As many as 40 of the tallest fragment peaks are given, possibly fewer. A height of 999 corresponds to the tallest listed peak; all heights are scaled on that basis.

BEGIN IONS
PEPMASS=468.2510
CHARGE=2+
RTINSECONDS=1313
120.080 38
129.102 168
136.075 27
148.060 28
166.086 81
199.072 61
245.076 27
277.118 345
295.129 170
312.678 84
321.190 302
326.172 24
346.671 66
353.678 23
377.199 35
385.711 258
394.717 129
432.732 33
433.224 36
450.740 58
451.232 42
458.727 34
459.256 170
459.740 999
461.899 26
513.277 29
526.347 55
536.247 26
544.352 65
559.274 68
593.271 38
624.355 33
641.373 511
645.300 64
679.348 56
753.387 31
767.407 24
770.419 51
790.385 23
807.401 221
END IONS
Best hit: KQRLDEF (confidence 0.99)
Modified residues: none | Mass error: +0.2 ppm | Backbone bonds with an ion: 5 of 6 | Order taken from the database: R3-L4
Peaks accounted for: 459.740 precursor-NH3²⁺; 641.373 b5; 277.118 y2-H2O; 321.190 b5²⁺; 385.711 b6²⁺; 807.401 y6; 295.129 y2; 312.678 b5-NH3²⁺; 166.086 y1; 679.348 y5; 526.347 b4; 770.419 b6; 120.080 imm(F); 377.199 b6-NH3²⁺; 753.387 b6-NH3; 513.277 QRLD internal; 245.076 DE internal

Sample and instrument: Recorded for this sample: run type: standard. How were the ions fragmented? By HCD. Origin: chemical peptide synthesis.